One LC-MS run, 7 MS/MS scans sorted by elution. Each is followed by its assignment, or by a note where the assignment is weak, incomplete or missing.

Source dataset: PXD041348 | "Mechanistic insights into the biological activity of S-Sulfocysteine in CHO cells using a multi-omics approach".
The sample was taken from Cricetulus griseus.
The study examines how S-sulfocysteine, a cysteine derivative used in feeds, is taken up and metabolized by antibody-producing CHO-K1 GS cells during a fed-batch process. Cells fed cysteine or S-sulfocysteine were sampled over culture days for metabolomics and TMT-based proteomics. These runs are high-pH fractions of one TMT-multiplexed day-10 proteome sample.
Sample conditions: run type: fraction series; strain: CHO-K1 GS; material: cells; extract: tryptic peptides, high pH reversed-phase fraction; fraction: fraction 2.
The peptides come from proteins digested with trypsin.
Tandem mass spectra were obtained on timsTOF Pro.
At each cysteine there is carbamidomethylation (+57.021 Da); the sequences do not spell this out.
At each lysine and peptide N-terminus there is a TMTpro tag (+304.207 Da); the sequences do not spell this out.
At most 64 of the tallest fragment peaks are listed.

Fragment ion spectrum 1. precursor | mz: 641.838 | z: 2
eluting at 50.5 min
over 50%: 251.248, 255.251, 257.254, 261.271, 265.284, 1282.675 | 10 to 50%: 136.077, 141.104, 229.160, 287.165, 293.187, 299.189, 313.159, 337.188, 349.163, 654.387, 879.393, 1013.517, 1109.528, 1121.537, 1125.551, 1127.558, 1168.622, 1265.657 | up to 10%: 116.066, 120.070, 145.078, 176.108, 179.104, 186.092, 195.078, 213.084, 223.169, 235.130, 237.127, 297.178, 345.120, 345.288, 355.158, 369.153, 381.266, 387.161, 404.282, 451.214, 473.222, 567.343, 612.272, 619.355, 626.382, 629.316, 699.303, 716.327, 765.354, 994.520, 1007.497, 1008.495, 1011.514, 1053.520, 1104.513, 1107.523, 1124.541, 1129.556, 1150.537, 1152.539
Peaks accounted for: 716.327 (y7+); 879.393 (y8+ +Y); 404.282 (b1+ +V); 567.343 (b2+ +Y); 654.387 (b3+ +S); 994.520 (b7+); 387.161 (y3-NH3+); 612.272 (y6-NH3+); 699.303 (y7-NH3+); 626.382 (a3+); 1282.675 (prec+); 136.077 (Imm-Y)
Candidates: {"VYSPAGDRN": "tentative, 55%"}
Precursor neutral mass: 1281.661 Da

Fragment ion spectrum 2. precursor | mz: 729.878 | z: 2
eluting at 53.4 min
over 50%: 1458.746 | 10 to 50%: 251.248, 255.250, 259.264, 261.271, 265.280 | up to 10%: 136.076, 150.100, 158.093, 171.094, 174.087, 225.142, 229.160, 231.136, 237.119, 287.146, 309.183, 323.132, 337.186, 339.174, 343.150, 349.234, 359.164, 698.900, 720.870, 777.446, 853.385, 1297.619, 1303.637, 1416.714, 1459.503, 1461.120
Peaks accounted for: 853.385 (y8+); 777.446 (b5+); 158.093 (y1-NH3+); 720.870 (prec-H2O++); 1458.746 (prec+); 136.076 (Imm-Y)
Candidates: {"STINGYEGTGR": "tentative, 60%"}
Precursor neutral mass: 1457.741 Da

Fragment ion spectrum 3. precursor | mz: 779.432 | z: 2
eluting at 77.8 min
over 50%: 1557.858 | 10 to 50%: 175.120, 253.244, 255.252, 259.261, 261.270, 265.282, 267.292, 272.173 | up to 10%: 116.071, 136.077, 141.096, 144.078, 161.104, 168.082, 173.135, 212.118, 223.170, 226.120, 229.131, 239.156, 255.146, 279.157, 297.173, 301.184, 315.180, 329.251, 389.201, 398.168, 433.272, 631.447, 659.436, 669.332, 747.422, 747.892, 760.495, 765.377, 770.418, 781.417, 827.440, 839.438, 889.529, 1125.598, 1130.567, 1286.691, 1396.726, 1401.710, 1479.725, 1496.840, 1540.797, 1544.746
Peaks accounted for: 175.120 (y1+ +R); 272.173 (y2+ +P); 669.332 (y6+); 1125.598 (y10+); 433.272 (b1+ +Q); 659.436 (b3+ +IL); 760.495 (b4+ +T); 889.529 (b5+ +E); 1286.691 (b9+); 255.146 (y2-NH3+); 631.447 (a3+); 770.418 (prec-H2O++); 1557.858 (prec+)
Candidates: {"QILTEPNADPR": "leaning, 75%"}
Precursor neutral mass: 1556.849 Da

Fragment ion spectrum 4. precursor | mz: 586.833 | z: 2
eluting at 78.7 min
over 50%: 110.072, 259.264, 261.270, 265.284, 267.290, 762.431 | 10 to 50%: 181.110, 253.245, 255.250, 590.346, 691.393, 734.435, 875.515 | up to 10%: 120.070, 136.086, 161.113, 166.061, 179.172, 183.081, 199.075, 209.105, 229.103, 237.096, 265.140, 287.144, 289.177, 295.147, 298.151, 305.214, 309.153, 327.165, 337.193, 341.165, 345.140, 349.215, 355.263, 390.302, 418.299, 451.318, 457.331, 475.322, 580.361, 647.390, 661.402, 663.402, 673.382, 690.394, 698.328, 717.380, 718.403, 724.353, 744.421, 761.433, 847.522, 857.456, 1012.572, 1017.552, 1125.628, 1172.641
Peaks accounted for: 298.151 (y3+ +HAA); 418.299 (b1+ +L); 475.322 (b2+ +G); 590.346 (b3+ +D); 691.393 (b4+ +T); 762.431 (b5+ +A); 875.515 (b6+ +L); 1012.572 (b7+ +H); 673.382 (b4-H2O+); 744.421 (b5-H2O+); 390.302 (a1+); 663.402 (a4+); 734.435 (a5+); 847.522 (a6+); 345.140 (int(GDTA)); 110.072 (Imm-H); 305.214 (cleaved tag)
Candidates: {"LGDTALHAA": "confident, 99%"}
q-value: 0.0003
Protein match: Osteoclast-stimulating factor 1 (Ostf1, G3ICW1)
Position in protein: 139-147
Organism: Cricetulus griseus
Precursor neutral mass: 1171.651 Da

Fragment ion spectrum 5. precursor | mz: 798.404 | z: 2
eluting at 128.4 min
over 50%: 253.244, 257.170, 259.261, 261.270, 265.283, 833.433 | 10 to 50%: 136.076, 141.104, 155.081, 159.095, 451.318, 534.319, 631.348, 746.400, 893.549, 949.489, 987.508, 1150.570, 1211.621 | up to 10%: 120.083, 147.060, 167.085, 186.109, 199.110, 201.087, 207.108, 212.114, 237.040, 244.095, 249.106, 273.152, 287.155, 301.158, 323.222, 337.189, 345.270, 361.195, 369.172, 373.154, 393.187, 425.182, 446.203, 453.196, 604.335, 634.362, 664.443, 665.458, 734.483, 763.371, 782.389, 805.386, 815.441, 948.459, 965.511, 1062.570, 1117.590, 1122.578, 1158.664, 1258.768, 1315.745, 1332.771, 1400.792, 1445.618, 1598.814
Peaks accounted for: 763.371 (y6+); 534.319 (b3+ +SAA); 746.400 (b5+ +PD); 833.433 (b6+ +S); 987.508 (b8+ +PG); 1150.570 (b9+ +Y); 1122.578 (a9+); 136.076 (Imm-Y)
Candidates: {"SAAPDSPGYQWL": "leaning, 70%"}
Precursor neutral mass: 1594.793 Da

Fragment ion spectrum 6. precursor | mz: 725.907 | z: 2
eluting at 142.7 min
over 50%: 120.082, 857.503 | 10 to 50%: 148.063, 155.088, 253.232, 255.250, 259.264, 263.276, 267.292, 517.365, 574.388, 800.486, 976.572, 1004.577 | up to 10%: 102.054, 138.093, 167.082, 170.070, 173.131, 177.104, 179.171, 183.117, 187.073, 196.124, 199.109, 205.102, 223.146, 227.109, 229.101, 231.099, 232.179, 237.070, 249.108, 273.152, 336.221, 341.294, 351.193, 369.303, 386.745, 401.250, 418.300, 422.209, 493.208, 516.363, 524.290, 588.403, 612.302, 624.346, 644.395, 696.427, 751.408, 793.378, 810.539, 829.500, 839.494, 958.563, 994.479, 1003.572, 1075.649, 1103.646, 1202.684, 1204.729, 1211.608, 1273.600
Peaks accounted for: 148.063 (y1+ +E); 249.108 (y2+ +T); 418.300 (b1+ +L); 517.365 (b2+ +V); 574.388 (b3+ +G); 800.486 (b5+ +PE); 857.503 (b6+ +G); 1004.577 (b7+ +F); 1103.646 (b8+ +V); 231.099 (y2-H2O+); 839.494 (b6-H2O+); 1075.649 (a8+); 187.073 (int(EG)); 102.054 (Imm-E); 120.082 (Imm-F)
Candidates: {"LVGPEGFVVTE": "confident, 99%"}
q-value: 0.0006
Precursor neutral mass: 1449.799 Da

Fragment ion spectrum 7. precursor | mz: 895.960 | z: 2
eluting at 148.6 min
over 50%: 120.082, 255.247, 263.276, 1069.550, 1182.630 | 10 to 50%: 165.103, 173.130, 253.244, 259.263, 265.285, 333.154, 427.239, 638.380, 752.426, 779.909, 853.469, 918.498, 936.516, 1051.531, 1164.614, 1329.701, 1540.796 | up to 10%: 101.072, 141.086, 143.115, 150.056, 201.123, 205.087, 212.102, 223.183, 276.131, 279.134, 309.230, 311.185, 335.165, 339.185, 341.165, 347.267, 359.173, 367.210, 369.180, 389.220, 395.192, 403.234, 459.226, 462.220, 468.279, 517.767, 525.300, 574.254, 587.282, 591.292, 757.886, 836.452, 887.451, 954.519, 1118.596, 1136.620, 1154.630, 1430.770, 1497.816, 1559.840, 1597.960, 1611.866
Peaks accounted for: 462.220 (y4+); 468.279 (b1+ +Y); 525.300 (b2+ +G); 638.380 (b3+ +I); 752.426 (b4+ +N); 853.469 (b5+ +T); 954.519 (b6+ +T); 1069.550 (b7+ +D); 1182.630 (b8+ +I); 1329.701 (b9+ +F); 836.452 (b5-NH3+); 936.516 (b6-H2O+); 1051.531 (b7-H2O+); 1164.614 (b8-H2O+); 1540.796 (b11-H2O+); 1154.630 (a8+); 887.451 (prec-NH3++); 173.130 (int(TV-CO)); 201.123 (int(TV)); 389.220 (int(IFQ)); 101.072 (Imm-Q); 120.082 (Imm-F)
Candidates: {"YGINTTDIFQTVD": "confident, 99%"}
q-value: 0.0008
Protein match: Transgelin (Tagln2, G3H7Z2)
Position in protein: 103-115
Organism: Cricetulus griseus
Precursor neutral mass: 1789.905 Da